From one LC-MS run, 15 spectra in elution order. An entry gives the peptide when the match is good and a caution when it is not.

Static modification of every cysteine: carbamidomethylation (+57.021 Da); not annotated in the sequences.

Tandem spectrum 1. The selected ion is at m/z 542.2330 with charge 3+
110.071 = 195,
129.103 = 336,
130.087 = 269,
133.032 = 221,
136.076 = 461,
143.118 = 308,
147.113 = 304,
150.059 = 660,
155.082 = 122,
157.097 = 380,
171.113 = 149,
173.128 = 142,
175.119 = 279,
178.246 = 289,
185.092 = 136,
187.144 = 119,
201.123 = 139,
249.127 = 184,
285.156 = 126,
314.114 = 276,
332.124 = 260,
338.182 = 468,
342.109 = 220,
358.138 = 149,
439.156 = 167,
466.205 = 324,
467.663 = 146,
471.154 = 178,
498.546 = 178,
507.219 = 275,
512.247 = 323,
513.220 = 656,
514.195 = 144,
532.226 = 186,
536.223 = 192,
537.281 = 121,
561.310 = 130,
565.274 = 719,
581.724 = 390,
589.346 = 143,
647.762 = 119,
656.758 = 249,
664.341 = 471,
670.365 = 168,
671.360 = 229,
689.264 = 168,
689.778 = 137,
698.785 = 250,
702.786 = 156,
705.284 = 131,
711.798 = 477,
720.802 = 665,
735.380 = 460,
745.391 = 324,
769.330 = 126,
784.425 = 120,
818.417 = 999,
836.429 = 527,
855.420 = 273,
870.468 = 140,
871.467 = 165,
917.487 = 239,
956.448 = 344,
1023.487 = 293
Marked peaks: no assignments
Best candidate: no reliable match
Precursor neutral mass: 1623.677 Da

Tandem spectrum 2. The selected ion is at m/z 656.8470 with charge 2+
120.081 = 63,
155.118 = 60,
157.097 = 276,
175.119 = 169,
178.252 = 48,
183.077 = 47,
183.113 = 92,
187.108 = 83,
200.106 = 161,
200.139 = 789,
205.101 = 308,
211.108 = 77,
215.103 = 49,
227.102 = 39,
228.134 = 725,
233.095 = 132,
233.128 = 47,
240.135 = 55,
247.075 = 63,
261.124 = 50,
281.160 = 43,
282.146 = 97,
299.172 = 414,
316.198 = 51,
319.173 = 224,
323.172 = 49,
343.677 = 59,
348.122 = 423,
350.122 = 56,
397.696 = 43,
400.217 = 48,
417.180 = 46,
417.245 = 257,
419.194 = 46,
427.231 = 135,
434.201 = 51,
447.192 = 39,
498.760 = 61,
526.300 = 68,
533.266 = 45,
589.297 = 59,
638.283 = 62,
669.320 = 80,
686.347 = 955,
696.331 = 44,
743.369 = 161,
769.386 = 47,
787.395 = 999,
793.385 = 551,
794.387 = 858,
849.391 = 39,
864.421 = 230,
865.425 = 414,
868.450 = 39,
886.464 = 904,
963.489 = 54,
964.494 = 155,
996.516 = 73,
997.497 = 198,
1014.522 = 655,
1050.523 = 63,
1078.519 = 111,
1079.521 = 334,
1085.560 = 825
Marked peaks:
175.119: y1+
200.139: a2+
211.108: b2-NH3+
228.134: b2+
281.160: b3-H2O+
282.146: b3-NH3+
299.172: b3+
343.677: y6++
400.217: y3-NH3+
417.245: y3+
427.231: b4+
498.760: y9-H2O++
526.300: b5+
589.297: y5+
669.320: y6-NH3+
686.347: y6+
769.386: y7-H2O+
787.395: y7+
868.450: y8-H2O+
886.464: y8+
996.516: y9-H2O+
997.497: y9-NH3+
1014.522: y9+
1085.560: y10+
Best candidate: NLAQVTPGDLER (99%)
Molecular formula: C55H93N17O20; Precursor neutral mass: 1311.679 Da

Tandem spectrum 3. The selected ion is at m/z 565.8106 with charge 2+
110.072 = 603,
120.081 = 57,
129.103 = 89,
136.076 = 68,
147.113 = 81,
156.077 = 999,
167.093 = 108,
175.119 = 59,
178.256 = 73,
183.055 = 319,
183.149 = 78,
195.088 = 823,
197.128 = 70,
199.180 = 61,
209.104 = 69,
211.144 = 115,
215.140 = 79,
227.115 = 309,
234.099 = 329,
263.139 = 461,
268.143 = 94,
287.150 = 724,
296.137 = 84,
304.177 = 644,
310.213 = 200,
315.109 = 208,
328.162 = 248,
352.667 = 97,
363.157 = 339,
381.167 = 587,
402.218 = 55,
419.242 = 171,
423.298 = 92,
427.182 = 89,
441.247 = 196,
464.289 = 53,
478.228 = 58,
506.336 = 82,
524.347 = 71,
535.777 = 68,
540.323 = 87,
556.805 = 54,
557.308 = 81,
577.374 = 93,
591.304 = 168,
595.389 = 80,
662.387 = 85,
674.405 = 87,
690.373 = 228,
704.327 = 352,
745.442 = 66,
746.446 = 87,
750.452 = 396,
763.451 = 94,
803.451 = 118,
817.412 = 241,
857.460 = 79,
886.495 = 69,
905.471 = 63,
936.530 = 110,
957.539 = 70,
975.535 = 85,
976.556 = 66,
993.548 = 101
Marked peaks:
110.072: imm(H)
156.077: y1+
167.093: a2+
183.149: internal-PL-CO
195.088: b2+
197.128: internal-LT-H2O
209.104: y2-H2O+
211.144: internal-PL
215.140: internal-LT
227.115: y2+
287.150: b5-H2O++
310.213: internal-PLV
328.162: y3+
363.157: b3-H2O+
381.167: b3+
423.298: internal-PLVL
441.247: y4+
524.347: internal-PLVLT
556.805: prec-H2O++
591.304: b5+
690.373: b6+
750.452: y7+
803.451: b7+
886.495: b8-H2O+
936.530: y8+
957.539: b9-H2O+
975.535: b9+
993.548: y9+
Best candidate: HGWPLVLTAH (99%)
Molecular formula: C54H79N15O12; Precursor neutral mass: 1129.607 Da

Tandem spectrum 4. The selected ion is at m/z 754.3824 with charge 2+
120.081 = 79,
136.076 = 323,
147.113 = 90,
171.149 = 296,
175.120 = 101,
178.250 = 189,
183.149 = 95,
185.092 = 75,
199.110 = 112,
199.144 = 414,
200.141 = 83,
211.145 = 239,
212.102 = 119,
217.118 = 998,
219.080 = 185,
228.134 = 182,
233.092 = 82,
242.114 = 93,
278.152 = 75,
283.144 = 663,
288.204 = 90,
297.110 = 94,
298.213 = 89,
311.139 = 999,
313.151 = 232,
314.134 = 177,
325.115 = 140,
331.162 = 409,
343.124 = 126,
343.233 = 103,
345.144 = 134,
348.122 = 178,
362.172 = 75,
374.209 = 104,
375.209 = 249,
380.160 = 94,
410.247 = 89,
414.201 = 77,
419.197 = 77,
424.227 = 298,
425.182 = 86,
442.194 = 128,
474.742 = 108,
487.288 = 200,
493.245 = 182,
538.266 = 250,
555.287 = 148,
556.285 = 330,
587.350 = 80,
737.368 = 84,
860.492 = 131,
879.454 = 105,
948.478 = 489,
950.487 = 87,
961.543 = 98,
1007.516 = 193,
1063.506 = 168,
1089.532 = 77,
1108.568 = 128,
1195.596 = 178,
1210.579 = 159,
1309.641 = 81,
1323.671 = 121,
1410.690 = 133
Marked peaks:
136.076: imm(Y)
175.120: y1+
185.092: b2+
242.114: b3+
288.204: y2+
313.151: b4+
587.350: y5+
879.454: y7+
950.487: y8+
1007.516: y9+
1108.568: y10+
1195.596: y11+
1410.690: y14+
Best candidate: PSGASTGAYEAVELR (90%)
Molecular formula: C64H102N18O24; Precursor neutral mass: 1506.750 Da

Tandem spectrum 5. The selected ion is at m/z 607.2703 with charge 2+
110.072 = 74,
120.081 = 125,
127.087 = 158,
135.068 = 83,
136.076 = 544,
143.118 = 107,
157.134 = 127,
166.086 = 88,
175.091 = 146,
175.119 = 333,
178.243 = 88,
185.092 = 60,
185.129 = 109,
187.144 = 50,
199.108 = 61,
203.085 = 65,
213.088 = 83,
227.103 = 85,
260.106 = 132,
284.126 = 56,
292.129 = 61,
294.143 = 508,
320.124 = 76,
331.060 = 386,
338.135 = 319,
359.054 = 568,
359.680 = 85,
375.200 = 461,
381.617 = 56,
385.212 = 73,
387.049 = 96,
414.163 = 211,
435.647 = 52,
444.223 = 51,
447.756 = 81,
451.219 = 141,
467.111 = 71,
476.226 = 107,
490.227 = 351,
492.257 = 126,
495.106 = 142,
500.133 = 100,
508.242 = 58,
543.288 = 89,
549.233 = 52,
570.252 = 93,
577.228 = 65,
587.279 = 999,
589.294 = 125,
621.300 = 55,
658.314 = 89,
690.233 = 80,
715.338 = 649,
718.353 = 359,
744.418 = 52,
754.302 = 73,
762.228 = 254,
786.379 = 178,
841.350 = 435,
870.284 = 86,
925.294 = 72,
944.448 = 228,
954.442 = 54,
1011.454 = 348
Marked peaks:
136.076: imm(Y)
175.091: a2+
175.119: y1+
203.085: b2+
260.106: b3+
476.226: y3+
841.350: y6+
954.442: y7+
1011.454: y8+
Best candidate: AMGISYDWDR (99%)
Molecular formula: C53H76N14O17S; Precursor neutral mass: 1212.526 Da

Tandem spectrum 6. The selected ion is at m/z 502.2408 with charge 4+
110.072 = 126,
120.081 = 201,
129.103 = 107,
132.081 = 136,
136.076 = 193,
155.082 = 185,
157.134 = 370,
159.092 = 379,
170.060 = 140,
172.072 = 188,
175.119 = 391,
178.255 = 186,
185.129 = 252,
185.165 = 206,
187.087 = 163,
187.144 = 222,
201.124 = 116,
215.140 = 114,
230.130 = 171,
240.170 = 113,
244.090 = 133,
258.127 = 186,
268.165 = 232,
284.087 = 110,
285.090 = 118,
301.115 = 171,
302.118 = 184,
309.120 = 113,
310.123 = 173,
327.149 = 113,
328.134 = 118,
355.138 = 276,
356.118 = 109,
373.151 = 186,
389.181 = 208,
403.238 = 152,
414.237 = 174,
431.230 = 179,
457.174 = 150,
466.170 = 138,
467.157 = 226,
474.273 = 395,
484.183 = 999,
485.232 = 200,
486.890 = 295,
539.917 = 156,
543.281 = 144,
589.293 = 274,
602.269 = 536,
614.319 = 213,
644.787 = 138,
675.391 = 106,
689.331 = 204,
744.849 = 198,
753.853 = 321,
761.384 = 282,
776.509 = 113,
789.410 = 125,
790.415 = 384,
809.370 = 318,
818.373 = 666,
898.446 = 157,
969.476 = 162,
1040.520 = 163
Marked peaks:
110.072: imm(H)
120.081: imm(F)
129.103: y1-H2O+
157.134: a2+
159.092: imm(W)
185.129: b2+
414.237: y4+
543.281: y5+
589.293: y11++
614.319: y6+
689.331: y13++
744.849: y14-H2O++
753.853: y14++
761.384: y7+
809.370: y15-H2O++
818.373: y15++
898.446: y8+
969.476: y9+
1040.520: y10+
Best candidate: IAWEEAEHAAHFAELN[Ammonia-loss]GK (70%); other (30%)
Precursor neutral mass: 2004.934 Da

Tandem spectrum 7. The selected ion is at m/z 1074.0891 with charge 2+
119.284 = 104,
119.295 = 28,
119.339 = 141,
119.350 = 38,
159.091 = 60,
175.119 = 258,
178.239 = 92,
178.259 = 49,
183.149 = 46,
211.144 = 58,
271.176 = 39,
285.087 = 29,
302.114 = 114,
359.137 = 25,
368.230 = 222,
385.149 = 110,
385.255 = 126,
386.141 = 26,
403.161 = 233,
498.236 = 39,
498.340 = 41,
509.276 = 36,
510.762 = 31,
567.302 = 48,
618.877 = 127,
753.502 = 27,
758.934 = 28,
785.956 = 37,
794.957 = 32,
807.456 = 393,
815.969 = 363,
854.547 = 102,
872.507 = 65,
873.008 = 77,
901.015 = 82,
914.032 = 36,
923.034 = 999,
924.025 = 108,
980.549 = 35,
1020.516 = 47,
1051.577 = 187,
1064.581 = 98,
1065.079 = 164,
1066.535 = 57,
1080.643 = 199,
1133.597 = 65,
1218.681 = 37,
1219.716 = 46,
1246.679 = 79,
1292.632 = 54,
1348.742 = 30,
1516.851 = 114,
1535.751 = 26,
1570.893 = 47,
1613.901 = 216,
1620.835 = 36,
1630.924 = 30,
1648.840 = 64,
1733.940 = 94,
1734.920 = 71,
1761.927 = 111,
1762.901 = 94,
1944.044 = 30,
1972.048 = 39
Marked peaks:
159.091: imm(W)
175.119: y1+
183.149: internal-LP-CO
211.144: internal-LP
271.176: y2-NH3+
302.114: b2+
368.230: y3-NH3+
385.149: b3-H2O+
385.255: y3+
403.161: b3+
498.236: b4-H2O+
498.340: y4+
618.877: y11++
753.502: y7+
758.934: y14-NH3++
807.456: y15-NH3++
815.969: y15++
854.547: y8+
872.507: y16++
873.008: y16++ isotope
914.032: y17-H2O++
923.034: y17++
980.549: y18++
1064.581: prec-H2O++
1065.079: prec-NH3++
1066.535: b9+
1080.643: y10+
1219.716: y11-NH3+
1292.632: b11+
1516.851: y14-NH3+
1535.751: b14+
1613.901: y15-NH3+
1620.835: a15+
1630.924: y15+
1648.840: b15+
1761.927: b16+
1972.048: b18+
Best candidate: WDTLPPAERPETAALLPLR at M+1 (99%)
Molecular formula: C98H156N26O28; Precursor neutral mass: 2146.164 Da (M+1 peak)

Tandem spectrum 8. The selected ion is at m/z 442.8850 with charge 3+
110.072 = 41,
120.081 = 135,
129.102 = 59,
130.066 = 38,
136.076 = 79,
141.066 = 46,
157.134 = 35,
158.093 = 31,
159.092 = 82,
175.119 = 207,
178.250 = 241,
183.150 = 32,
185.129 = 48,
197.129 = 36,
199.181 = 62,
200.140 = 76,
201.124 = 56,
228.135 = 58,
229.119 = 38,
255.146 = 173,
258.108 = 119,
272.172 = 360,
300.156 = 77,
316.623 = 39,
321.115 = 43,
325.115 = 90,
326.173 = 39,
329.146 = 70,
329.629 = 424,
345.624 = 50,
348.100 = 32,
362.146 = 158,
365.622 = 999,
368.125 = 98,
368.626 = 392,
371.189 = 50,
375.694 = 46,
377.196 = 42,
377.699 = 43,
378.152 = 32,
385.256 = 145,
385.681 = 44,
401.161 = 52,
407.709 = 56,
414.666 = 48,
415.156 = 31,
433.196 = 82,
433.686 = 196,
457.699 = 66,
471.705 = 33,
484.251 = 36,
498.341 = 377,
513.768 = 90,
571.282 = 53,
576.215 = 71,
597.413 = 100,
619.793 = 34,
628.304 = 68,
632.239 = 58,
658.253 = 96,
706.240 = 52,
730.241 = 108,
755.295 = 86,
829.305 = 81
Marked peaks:
136.076: imm(Y)
158.093: a2+
175.119: y1+
255.146: y2-NH3+
272.172: y2+
375.694: y6++
385.256: y3+
498.341: y4+
513.768: y8++
571.282: y9++
597.413: y5+
619.793: y10-NH3++
628.304: y10++
730.241: b6+
829.305: b7+
Best candidate: ANDYLDVLIPR with a calcium ion in place of two protons (+37.947 Da); the site is not settled (90%)
Precursor neutral mass: 1325.633 Da

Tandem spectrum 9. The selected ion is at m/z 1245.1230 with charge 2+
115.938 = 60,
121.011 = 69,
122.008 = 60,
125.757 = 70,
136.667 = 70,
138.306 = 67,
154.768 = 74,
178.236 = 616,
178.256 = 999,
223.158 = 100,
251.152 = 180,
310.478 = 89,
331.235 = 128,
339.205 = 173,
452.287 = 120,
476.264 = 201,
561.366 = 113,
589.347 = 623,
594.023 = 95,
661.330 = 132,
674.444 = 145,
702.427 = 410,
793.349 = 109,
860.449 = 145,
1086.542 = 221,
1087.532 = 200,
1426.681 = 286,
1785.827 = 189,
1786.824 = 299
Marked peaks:
331.235: y3+
339.205: b4+
452.287: b5+
476.264: internal-PGAIH
589.347: b6+
702.427: b7+
860.449: y8+
1086.542: y10+
1426.681: y13+
1785.827: y16+
1786.824: y16+ isotope
Best candidate: IPGAIHIPFDPENPEGLDEDALK at M+2 (90%)
Molecular formula: C112H171N27O37; Precursor neutral mass: 2488.231 Da (M+2 peak)

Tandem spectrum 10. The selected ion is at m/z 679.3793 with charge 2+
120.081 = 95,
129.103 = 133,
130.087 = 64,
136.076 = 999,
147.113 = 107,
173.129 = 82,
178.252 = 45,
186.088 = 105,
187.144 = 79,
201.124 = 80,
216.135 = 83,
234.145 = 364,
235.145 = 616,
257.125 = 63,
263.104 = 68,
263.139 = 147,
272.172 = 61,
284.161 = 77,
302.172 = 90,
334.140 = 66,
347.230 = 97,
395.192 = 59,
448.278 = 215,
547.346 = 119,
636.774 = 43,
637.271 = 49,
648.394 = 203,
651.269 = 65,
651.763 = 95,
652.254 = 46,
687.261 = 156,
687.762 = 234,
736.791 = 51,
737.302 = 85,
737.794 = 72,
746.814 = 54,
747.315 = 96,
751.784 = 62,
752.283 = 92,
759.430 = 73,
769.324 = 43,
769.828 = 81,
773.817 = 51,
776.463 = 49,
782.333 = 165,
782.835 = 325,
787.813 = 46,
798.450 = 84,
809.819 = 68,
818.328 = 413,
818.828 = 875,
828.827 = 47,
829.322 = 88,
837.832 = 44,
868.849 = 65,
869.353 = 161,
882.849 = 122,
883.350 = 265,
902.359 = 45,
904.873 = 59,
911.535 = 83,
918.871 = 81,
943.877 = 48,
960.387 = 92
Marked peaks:
120.081: imm(F)
263.104: b2+
272.172: y2+
334.140: b3+
798.450: y7+
911.535: y8+
Best candidate: FDALLNELGIPR (60%); other (40%)
Precursor neutral mass: 1356.744 Da

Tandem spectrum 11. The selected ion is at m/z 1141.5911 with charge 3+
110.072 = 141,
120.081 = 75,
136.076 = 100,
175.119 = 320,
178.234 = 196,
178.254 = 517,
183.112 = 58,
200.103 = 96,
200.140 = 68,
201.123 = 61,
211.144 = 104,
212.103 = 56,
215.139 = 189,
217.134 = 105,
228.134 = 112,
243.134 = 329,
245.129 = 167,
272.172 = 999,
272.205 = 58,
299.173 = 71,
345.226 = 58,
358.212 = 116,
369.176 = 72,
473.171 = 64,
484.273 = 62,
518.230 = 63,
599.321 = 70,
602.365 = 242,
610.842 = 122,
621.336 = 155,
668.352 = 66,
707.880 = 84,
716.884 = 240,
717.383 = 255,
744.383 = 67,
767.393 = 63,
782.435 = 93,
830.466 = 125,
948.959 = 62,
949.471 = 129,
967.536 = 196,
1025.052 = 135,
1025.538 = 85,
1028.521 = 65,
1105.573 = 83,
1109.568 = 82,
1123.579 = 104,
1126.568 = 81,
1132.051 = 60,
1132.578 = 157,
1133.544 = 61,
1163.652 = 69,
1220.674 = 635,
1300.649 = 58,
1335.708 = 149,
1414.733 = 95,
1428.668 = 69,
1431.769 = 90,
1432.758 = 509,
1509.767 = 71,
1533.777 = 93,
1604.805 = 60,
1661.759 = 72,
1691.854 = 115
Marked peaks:
110.072: imm(H)
120.081: imm(F)
175.119: y1+
183.112: internal-LS-H2O
200.140: internal-NI-CO
201.123: internal-LS
211.144: internal-LP
215.139: a2+
217.134: internal-PF-CO
228.134: internal-NI
243.134: b2+
245.129: internal-PF
358.212: internal-LPF
369.176: internal-N[Deamidated]GPV
484.273: y8++
602.365: y5+
610.842: y11++
668.352: y12++
707.880: y13-H2O++
716.884: y13++
717.383: y6+
767.393: y14++
830.466: y7+
967.536: y8+
1025.052: y19++
1163.652: y10+
1220.674: y11+
1335.708: y12+
1414.733: y13-H2O+
1432.758: y13+
1533.777: y14+
1691.854: y16+
Best candidate: IELSGMTSTNINLPFISATPN[Deamidated]GPVHLDVNLTR (90%)
Molecular formula: C150H244N40O49S; Precursor neutral mass: 3421.751 Da

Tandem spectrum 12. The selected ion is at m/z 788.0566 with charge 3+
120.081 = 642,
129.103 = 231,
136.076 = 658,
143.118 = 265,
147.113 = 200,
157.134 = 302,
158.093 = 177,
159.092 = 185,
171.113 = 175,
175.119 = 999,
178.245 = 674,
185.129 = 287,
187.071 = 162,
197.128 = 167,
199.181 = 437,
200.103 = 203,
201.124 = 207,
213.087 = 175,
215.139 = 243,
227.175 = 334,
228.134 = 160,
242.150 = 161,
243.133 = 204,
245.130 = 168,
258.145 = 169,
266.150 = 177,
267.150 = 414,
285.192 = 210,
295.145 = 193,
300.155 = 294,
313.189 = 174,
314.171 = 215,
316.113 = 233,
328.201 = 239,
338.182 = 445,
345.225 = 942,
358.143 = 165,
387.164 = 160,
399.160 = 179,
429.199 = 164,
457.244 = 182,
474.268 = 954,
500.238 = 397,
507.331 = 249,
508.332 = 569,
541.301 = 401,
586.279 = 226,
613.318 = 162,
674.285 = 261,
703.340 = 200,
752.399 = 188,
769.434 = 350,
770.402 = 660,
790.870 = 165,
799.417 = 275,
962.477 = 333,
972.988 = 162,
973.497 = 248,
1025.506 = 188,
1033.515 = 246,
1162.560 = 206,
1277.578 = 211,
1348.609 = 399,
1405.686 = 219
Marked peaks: no assignments
Best candidate: no peptide assigned
Precursor neutral mass: 2361.148 Da

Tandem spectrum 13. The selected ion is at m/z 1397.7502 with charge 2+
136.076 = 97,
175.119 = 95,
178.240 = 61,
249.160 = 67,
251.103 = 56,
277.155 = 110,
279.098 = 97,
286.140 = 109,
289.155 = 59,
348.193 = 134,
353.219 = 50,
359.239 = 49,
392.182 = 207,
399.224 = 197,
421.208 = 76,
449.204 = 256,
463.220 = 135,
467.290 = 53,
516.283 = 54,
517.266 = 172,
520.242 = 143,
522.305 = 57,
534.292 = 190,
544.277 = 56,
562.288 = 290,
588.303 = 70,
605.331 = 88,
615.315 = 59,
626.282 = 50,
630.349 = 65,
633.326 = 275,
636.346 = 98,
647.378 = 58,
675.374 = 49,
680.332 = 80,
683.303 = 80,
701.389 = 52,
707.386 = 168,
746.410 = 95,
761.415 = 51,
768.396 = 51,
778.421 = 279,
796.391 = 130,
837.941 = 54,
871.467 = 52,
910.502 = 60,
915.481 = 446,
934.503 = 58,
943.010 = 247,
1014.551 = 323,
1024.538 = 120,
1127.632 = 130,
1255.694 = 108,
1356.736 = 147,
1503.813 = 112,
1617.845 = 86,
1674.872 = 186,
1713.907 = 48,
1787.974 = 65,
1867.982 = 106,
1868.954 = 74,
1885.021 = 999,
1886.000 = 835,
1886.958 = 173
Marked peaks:
136.076: imm(Y)
175.119: y1+
249.160: internal-YI-CO
251.103: internal-DY-CO
277.155: internal-YI
279.098: internal-DY
286.140: internal-GID
348.193: internal-YIA
359.239: y3+
392.182: internal-IDY
399.224: b4+
449.204: internal-GIDY
463.220: internal-DYIA
522.305: y4+
534.292: a5+
544.277: b5-H2O+
562.288: b5+
636.346: y5+
647.378: a6+
675.374: b6+
707.386: y6+
746.410: b7+
778.421: y7+
837.941: y15++
915.481: y8+
934.503: y17-NH3++
943.010: y17++
1014.551: y9+
1024.538: y18++
1127.632: y10+
1255.694: y11+
1356.736: y12+
1503.813: y13+
1617.845: y14+
1674.872: y15+
1787.974: y16+
1867.982: y17-NH3+
1885.021: y17+
Best candidate: LGIDYIAYPLGNFTQIVHAANYALR at M+1 (99%)
Molecular formula: C131H197N33O35; Precursor neutral mass: 2793.486 Da (M+1 peak)

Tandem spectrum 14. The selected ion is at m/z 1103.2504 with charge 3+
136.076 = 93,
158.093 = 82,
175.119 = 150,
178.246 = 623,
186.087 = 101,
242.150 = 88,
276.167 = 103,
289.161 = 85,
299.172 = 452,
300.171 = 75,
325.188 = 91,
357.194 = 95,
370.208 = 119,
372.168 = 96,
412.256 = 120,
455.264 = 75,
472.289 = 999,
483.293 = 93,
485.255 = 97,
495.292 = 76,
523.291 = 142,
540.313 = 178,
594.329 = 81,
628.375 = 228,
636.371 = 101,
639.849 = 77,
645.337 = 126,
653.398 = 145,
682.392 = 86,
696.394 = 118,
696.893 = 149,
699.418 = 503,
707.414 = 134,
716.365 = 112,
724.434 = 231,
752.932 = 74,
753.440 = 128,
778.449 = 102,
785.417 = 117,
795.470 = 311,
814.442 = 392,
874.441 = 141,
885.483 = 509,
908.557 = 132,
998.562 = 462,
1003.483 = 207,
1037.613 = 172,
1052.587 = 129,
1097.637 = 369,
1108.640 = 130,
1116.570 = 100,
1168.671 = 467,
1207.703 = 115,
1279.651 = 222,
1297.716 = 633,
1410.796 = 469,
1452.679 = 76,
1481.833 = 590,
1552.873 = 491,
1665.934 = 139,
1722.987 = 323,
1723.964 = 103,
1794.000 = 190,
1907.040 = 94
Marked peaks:
136.076: imm(Y)
158.093: y1-NH3+
175.119: y1+
289.161: y3+
645.337: y7+
716.365: y8+
874.441: y10+
1003.483: y11+
1116.570: y12+
1279.651: y13+
Best candidate: ALISDAVGTTLGAILGTSTLTAYIESAAGVAEGGR at M+1 (60%); other (40%)
Precursor neutral mass: 3306.729 Da (M+1 peak)

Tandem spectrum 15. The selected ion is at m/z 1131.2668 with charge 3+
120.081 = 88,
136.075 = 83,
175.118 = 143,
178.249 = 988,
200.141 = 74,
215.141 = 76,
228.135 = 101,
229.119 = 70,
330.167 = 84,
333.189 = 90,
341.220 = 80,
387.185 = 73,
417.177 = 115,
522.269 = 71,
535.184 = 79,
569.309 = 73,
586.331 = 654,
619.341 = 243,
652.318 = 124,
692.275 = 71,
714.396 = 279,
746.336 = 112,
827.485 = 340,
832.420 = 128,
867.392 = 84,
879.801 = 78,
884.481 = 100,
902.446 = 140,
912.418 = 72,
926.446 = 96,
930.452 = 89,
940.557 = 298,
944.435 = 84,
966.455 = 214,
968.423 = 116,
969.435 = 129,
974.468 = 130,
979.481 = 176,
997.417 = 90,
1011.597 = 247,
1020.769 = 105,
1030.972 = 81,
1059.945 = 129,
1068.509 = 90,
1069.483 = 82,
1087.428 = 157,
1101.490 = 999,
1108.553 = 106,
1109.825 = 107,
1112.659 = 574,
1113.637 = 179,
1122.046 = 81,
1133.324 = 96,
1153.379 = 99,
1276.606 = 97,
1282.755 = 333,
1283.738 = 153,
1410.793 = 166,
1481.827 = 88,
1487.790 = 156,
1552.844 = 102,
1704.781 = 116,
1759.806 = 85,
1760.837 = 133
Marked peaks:
120.081: imm(F)
175.118: y1+
200.141: a3+
228.135: b3+
330.167: internal-TVE
341.220: b4+
417.177: internal-PFGD
569.309: y6-NH3+
586.331: y6+
714.396: y7+
827.485: y8+
832.420: b9+
940.557: y9+
979.481: b10+
1011.597: y10+
1112.659: y11+
1282.755: y13+
1410.793: y15+
1481.827: y16+
Best candidate: GAVLASDAFFPFGDTVELAAGAGITAIIQPGGSIR at M+2 (90%)
Molecular formula: C154H241N39O47; Precursor neutral mass: 3390.779 Da (M+2 peak)

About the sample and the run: Organism of origin: Moorella thermoacetica ATCC 39073. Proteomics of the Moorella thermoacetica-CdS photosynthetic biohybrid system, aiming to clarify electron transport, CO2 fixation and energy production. Experimental condition: strain: ATCC 39073. The protein sample was treated with trypsin for digestion. Peptides were fragmented with HCD and the spectra were recorded on Orbitrap Fusion Lumos.